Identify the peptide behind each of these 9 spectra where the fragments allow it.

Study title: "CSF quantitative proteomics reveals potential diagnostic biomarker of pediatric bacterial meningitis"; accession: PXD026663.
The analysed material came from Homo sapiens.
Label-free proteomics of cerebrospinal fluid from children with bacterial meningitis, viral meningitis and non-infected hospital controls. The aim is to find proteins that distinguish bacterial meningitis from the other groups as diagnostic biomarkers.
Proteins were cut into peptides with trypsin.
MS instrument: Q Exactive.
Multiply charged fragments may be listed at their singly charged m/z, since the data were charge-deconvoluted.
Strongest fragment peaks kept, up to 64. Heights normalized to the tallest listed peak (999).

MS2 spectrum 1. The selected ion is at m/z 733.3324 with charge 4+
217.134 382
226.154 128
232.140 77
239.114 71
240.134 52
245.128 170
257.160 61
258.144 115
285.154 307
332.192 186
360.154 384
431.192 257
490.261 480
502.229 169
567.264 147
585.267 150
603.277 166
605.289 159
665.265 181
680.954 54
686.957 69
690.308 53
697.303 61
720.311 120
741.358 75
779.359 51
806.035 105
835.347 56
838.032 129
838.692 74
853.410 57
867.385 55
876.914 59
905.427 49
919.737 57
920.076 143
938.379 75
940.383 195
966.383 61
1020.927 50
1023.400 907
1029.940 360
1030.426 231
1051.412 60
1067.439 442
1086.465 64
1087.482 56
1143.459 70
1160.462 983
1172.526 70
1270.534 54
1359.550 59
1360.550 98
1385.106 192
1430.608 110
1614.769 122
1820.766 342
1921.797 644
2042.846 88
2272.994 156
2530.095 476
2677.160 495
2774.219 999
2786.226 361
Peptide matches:
#1 [Carbamidomethyl]-VPFDAATLHTSTAMAAQHGMDDDGTGQK: 0.40
#2 VPFD[Carbamidomethyl]AATLHTSTAMAAQHGMDDDGTGQK: 0.30
The doubt is over which residue is modified.
Assigned peaks, assuming the first:
217.134 382 PF-CO internal
226.154 128 a2
232.140 77 n/a
239.114 71 HT internal
240.134 52 n/a
245.128 170 PF internal
257.160 61 y2-H2O
258.144 115 y2-NH3
285.154 307 n/a
332.192 186 y3
360.154 384 PFD internal
431.192 257 PFDA internal
490.261 480 y5
502.229 169 PFDAA internal
567.264 147 n/a
585.267 150 n/a
603.277 166 PFDAAT internal
605.289 159 y6
665.265 181 n/a
680.954 54 n/a
686.957 69 y20 3+
690.308 53 n/a
697.303 61 n/a
720.311 120 y7
741.358 75 b7-H2O
779.359 51 n/a
806.035 105 n/a
835.347 56 y8
838.032 129 n/a
838.692 74 n/a
853.410 57 n/a
867.385 55 n/a
876.914 59 b17-H2O 2+
905.427 49 n/a
919.737 57 n/a
920.076 143 n/a
938.379 75 n/a
940.383 195 n/a
966.383 61 y9
1020.927 50 y20-H2O 2+
1023.400 907 y10
1029.940 360 y20 2+
1030.426 231 n/a
1051.412 60 n/a
1067.439 442 n/a
1086.465 64 y21 2+
1087.482 56 n/a
1143.459 70 n/a
1160.462 983 y11
1172.526 70 y23 2+
1270.534 54 n/a
1359.550 59 y13
1360.550 98 n/a
1385.106 192 n/a
1430.608 110 y14
1614.769 122 n/a
1820.766 342 y18
1921.797 644 y19
2042.846 88 n/a
2272.994 156 y22
2530.095 476 y25
2677.160 495 y26
2774.219 999 y27
2786.226 361 n/a

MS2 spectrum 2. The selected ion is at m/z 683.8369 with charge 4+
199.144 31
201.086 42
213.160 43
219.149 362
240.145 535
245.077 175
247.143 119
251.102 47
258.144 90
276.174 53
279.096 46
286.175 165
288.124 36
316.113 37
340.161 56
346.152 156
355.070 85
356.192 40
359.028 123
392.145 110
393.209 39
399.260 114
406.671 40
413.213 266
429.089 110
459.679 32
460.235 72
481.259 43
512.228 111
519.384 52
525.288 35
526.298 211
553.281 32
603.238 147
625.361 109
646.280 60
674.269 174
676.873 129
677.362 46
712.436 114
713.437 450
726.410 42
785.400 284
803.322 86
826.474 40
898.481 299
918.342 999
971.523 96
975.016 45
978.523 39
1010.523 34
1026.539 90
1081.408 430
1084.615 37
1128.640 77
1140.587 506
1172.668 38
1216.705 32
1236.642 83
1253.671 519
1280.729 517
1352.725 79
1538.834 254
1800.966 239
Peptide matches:
#1 [Acetyl]-RM[Oxidation]PC[Carbamidomethyl]AEDYLSVVLNQLC[Carbamidomethyl]VLHEK: 0.85
Formula: C117H190N32O37S3 | Calculated mass: 2731.3132 Da | Matched intensity: 61%
Assigned peaks:
199.144 31 VV internal
201.086 42 AE internal
213.160 43 VL internal
219.149 362 n/a
240.145 535 n/a
245.077 175 ED internal
247.143 119 n/a
251.102 47 DY-CO internal
258.144 90 y2-H2O
276.174 53 n/a
279.096 46 DY internal
286.175 165 SVV internal
288.124 36 n/a
316.113 37 AED internal
340.161 56 n/a
346.152 156 b2
355.070 85 n/a
356.192 40 LNQ internal
359.028 123 n/a
392.145 110 n/a
393.209 39 y6 2+
399.260 114 LSVV internal
406.671 40 n/a
413.213 266 y3
429.089 110 n/a
459.679 32 b7 2+
460.235 72 n/a
481.259 43 n/a
512.228 111 n/a
519.384 52 n/a
525.288 35 n/a
526.298 211 y4
553.281 32 n/a
603.238 147 b4
625.361 109 y5
646.280 60 a5
674.269 174 b5
676.873 129 y11 2+
677.362 46 n/a
712.436 114 n/a
713.437 450 n/a
726.410 42 y12 2+
785.400 284 y6
803.322 86 b6
826.474 40 y14 2+
898.481 299 y7
918.342 999 b7
971.523 96 n/a
975.016 45 n/a
978.523 39 n/a
1010.523 34 n/a
1026.539 90 y8
1081.408 430 b8
1084.615 37 n/a
1128.640 77 n/a
1140.587 506 y9
1172.668 38 n/a
1216.705 32 n/a
1236.642 83 y10-NH3
1253.671 519 y10
1280.729 517 n/a
1352.725 79 y11
1538.834 254 y13
1800.966 239 n/a

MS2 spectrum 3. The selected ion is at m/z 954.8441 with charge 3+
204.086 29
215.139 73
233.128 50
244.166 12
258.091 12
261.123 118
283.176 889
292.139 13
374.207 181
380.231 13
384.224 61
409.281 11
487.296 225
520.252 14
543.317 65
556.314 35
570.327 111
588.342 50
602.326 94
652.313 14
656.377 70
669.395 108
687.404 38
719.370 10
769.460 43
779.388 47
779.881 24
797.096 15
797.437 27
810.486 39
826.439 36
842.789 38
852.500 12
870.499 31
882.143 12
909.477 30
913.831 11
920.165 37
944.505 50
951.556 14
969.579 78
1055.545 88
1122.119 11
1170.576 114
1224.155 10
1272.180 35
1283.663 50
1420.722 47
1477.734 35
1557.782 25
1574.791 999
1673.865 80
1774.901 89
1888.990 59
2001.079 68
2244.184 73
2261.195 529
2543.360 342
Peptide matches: no confident match

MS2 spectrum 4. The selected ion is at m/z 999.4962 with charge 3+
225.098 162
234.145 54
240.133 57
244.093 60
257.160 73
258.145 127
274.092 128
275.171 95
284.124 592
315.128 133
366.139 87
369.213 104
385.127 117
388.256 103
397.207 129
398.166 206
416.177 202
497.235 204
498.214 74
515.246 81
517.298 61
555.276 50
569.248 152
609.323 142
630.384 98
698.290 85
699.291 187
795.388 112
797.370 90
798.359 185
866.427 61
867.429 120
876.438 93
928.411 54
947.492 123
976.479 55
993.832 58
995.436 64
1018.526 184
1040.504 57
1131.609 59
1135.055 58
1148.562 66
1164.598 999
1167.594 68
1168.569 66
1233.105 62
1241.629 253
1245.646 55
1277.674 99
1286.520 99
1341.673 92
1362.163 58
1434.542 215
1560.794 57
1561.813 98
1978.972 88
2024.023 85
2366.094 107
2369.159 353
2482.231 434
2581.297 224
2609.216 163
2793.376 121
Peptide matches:
#1 ADQTVLTEDEKKELENLAAMDLELQK plus a sodium ion in place of a proton (+21.982 Da), site not determined: 0.90
Assigned peaks:
225.098 162 n/a
234.145 54 n/a
240.133 57 n/a
244.093 60 DQ internal
257.160 73 y2-H2O
258.145 127 y2-NH3
274.092 128 n/a
275.171 95 y2
284.124 592 n/a
315.128 133 b3
366.139 87 n/a
369.213 104 n/a
385.127 117 n/a
388.256 103 y3
397.207 129 n/a
398.166 206 b4-H2O
416.177 202 b4
497.235 204 b5-H2O
498.214 74 b5-NH3
515.246 81 b5
517.298 61 y4
555.276 50 n/a
569.248 152 n/a
609.323 142 n/a
630.384 98 y5
698.290 85 n/a
699.291 187 n/a
795.388 112 n/a
797.370 90 n/a
798.359 185 n/a
866.427 61 n/a
867.429 120 b15-H2O 2+
876.438 93 y7
928.411 54 n/a
947.492 123 y8
976.479 55 n/a
993.832 58 prec-NH3 3+
995.436 64 b9
1018.526 184 y9
1040.504 57 n/a
1131.609 59 y10
1135.055 58 n/a
1148.562 66 n/a
1164.598 999 n/a
1167.594 68 n/a
1168.569 66 n/a
1233.105 62 y21-NH3 2+
1241.629 253 y21 2+
1245.646 55 y11
1277.674 99 n/a
1286.520 99 n/a
1341.673 92 y23 2+
1362.163 58 n/a
1434.542 215 n/a
1560.794 57 n/a
1561.813 98 n/a
1978.972 88 b17
2024.023 85 n/a
2366.094 107 n/a
2369.159 353 y20
2482.231 434 y21
2581.297 224 y22
2609.216 163 b23
2793.376 121 y24-NH3

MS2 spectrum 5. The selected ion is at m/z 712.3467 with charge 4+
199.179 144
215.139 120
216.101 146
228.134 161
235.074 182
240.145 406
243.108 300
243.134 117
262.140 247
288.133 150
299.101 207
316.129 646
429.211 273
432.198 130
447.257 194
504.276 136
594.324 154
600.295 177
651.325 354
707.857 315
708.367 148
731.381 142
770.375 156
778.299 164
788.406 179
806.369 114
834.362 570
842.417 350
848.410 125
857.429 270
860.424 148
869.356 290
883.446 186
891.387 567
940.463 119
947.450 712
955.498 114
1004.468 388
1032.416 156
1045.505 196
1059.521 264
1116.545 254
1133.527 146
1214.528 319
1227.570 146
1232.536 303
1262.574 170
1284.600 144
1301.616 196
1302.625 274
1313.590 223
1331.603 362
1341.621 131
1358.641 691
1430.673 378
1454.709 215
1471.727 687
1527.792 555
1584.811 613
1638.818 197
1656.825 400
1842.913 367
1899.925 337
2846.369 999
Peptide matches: not identified

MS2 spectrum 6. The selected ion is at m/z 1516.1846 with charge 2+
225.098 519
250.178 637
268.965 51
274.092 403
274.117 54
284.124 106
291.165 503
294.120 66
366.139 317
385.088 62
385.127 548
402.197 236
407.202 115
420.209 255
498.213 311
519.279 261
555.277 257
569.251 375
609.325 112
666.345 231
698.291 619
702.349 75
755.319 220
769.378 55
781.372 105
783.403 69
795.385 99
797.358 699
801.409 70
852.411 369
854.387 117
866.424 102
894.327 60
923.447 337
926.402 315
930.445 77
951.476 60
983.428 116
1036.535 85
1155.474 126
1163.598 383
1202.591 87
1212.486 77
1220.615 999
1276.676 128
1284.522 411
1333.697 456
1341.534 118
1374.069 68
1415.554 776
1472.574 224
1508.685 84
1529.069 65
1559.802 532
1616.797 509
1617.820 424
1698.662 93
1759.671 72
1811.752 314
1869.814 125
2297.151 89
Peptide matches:
#1 SHC[Carbamidomethyl]IAEVENDEMPADLPSLAADFVESK[Carbamidomethyl]: 0.50
#2 SHC[Carbamidomethyl]IAEVENDEMPADLPSLAADFVE[Carbamidomethyl]SK: 0.10
The doubt is over which residue is modified.
Assigned peaks, assuming the first:
225.098 519 b2
250.178 637 n/a
268.965 51 n/a
274.092 403 n/a
274.117 54 n/a
284.124 106 PAD internal
291.165 503 y2
294.120 66 n/a
366.139 317 n/a
385.088 62 n/a
385.127 548 b3
402.197 236 y3-H2O
407.202 115 n/a
420.209 255 y3
498.213 311 b4
519.279 261 y4
555.277 257 PSLAAD internal
569.251 375 b5
609.325 112 n/a
666.345 231 y5
698.291 619 b6
702.349 75 n/a
755.319 220 n/a
769.378 55 n/a
781.372 105 y6
783.403 69 n/a
795.385 99 n/a
797.358 699 b7
801.409 70 n/a
852.411 369 y7
854.387 117 n/a
866.424 102 n/a
894.327 60 n/a
923.447 337 y8
926.402 315 b8
930.445 77 y17-NH3 2+
951.476 60 n/a
983.428 116 n/a
1036.535 85 y9
1155.474 126 b10
1163.598 383 n/a
1202.591 87 y11-H2O
1212.486 77 n/a
1220.615 999 y11
1276.676 128 n/a
1284.522 411 b11
1333.697 456 y12
1341.534 118 n/a
1374.069 68 n/a
1415.554 776 b12
1472.574 224 n/a
1508.685 84 n/a
1529.069 65 n/a
1559.802 532 n/a
1616.797 509 y15
1617.820 424 n/a
1698.662 93 b15
1759.671 72 n/a
1811.752 314 b16
1869.814 125 n/a
2297.151 89 n/a

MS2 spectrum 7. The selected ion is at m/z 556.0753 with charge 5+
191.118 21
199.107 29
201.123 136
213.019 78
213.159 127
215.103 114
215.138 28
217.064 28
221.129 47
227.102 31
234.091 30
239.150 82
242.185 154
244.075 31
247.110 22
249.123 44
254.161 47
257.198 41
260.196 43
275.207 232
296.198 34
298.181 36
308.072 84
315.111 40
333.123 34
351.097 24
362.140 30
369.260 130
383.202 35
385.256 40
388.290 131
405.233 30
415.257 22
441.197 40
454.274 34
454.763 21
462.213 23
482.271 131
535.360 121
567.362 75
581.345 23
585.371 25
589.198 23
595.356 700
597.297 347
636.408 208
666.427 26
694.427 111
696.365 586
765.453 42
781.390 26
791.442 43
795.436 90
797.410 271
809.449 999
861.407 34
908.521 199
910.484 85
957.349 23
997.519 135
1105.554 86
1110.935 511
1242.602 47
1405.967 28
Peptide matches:
#1 LVRPEVDVM[Oxidation]C[Carbamidomethyl]TAFHD[Dehydrated]NEETFLKK: 0.70
#2 LVRPEVDVM[Oxidation]C[Carbamidomethyl]TAFHDNE[Dehydrated]ETFLKK: 0.15
The doubt is over which residue is modified.
Assigned peaks, assuming the first:
191.118 21 n/a
199.107 29 PE-CO internal
201.123 136 n/a
213.019 78 n/a
213.159 127 b2
215.103 114 VD internal
215.138 28 n/a
217.064 28 n/a
221.129 47 TF-CO internal
227.102 31 PE internal
234.091 30 n/a
239.150 82 n/a
242.185 154 LK internal
244.075 31 n/a
247.110 22 VM[Oxidation] internal
249.123 44 TF internal
254.161 47 RP internal
257.198 41 y2-H2O
260.196 43 n/a
275.207 232 y2
296.198 34 n/a
298.181 36 b5 2+
308.072 84 M[Oxidation]C[Carbamidomethyl] internal
315.111 40 C[Carbamidomethyl]TA-H2O internal
333.123 34 C[Carbamidomethyl]TA internal
351.097 24 n/a
362.140 30 DVM[Oxidation] internal
369.260 130 b3
383.202 35 RPE internal
385.256 40 n/a
388.290 131 y3
405.233 30 b7 2+
415.257 22 n/a
441.197 40 PEVD internal
454.274 34 n/a
454.763 21 b8 2+
462.213 23 n/a
482.271 131 VRPE internal
535.360 121 y4
567.362 75 a5
581.345 23 n/a
585.371 25 n/a
589.198 23 n/a
595.356 700 b5
597.297 347 n/a
636.408 208 y5
666.427 26 a6
694.427 111 b6
696.365 586 n/a
765.453 42 y6
781.390 26 y13 2+
791.442 43 b7-H2O
795.436 90 n/a
797.410 271 n/a
809.449 999 b7
861.407 34 y14 2+
908.521 199 b8
910.484 85 n/a
957.349 23 n/a
997.519 135 n/a
1105.554 86 y9
1110.935 511 n/a
1242.602 47 y10
1405.967 28 n/a

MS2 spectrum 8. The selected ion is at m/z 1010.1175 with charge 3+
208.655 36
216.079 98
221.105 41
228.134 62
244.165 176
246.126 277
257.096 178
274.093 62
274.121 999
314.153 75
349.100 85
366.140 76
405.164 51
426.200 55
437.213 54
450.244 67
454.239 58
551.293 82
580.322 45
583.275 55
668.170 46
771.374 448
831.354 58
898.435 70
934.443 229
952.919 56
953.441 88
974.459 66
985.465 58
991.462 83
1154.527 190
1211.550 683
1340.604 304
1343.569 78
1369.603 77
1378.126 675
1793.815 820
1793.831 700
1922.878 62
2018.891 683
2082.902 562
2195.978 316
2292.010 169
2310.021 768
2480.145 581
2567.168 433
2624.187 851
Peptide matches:
#1 LC[Carbamidomethyl]MGSGLNLC[Carbamidomethyl]EPNNKE[Carbamidomethyl]GYYGYTGAFR: 0.30
Assigned peaks:
208.655 36 n/a
216.079 98 n/a
221.105 41 n/a
228.134 62 LN internal
244.165 176 n/a
246.126 277 a2
257.096 178 n/a
274.093 62 n/a
274.121 999 b2
314.153 75 n/a
349.100 85 C[Carbamidomethyl]MG internal
366.140 76 n/a
405.164 51 b3
426.200 55 n/a
437.213 54 n/a
450.244 67 y4
454.239 58 PNNK internal
551.293 82 y5
580.322 45 n/a
583.275 55 n/a
668.170 46 n/a
771.374 448 y7
831.354 58 n/a
898.435 70 n/a
934.443 229 y8
952.919 56 y16-H2O 2+
953.441 88 y16-NH3 2+
974.459 66 n/a
985.465 58 n/a
991.462 83 n/a
1154.527 190 y10
1211.550 683 n/a
1340.604 304 y11
1343.569 78 n/a
1369.603 77 y24-NH3 2+
1378.126 675 y24 2+
1793.815 820 n/a
1793.831 700 y15
1922.878 62 y16
2018.891 683 n/a
2082.902 562 y17
2195.978 316 y18
2292.010 169 y19-H2O
2310.021 768 y19
2480.145 581 y21
2567.168 433 y22
2624.187 851 y23

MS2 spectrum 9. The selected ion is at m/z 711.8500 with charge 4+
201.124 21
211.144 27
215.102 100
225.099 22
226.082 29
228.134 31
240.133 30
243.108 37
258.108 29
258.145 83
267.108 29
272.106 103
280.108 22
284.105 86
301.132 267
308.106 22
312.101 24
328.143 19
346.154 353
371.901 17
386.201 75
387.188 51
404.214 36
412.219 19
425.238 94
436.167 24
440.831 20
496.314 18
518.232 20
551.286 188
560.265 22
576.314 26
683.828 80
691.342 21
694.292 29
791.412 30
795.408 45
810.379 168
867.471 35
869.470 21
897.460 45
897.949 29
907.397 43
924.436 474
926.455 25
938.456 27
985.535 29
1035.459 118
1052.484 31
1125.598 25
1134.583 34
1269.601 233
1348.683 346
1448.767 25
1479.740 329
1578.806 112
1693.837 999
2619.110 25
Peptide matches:
#1 [Carbamidomethyl]-C[Carbamidomethyl]KPVNTFVHEPLVDVQNVC[Carbamidomethyl]FQEK: 0.70
Assigned peaks:
201.124 21 n/a
211.144 27 PL internal
215.102 100 VD internal
225.099 22 n/a
226.082 29 n/a
228.134 31 VQ internal
240.133 30 n/a
243.108 37 QN internal
258.108 29 QE internal
258.145 83 y2-H2O
267.108 29 HE internal
272.106 103 n/a
280.108 22 n/a
284.105 86 n/a
301.132 267 n/a
308.106 22 C[Carbamidomethyl]F internal
312.101 24 n/a
328.143 19 b2-H2O
346.154 353 b2
371.901 17 n/a
386.201 75 y3-H2O
387.188 51 y3-NH3
404.214 36 y3
412.219 19 PVNT internal
425.238 94 PLVD internal
436.167 24 C[Carbamidomethyl]FQ internal
440.831 20 n/a
496.314 18 n/a
518.232 20 y8-NH3 2+
551.286 188 y4
560.265 22 n/a
576.314 26 n/a
683.828 80 b11 2+
691.342 21 n/a
694.292 29 y5-NH3
791.412 30 n/a
795.408 45 n/a
810.379 168 y6
867.471 35 n/a
869.470 21 n/a
897.460 45 n/a
897.949 29 n/a
907.397 43 y7-NH3
924.436 474 n/a
926.455 25 n/a
938.456 27 n/a
985.535 29 n/a
1035.459 118 y8-NH3
1052.484 31 y8
1125.598 25 n/a
1134.583 34 n/a
1269.601 233 b10
1348.683 346 n/a
1448.767 25 n/a
1479.740 329 b12
1578.806 112 b13
1693.837 999 b14
2619.110 25 n/a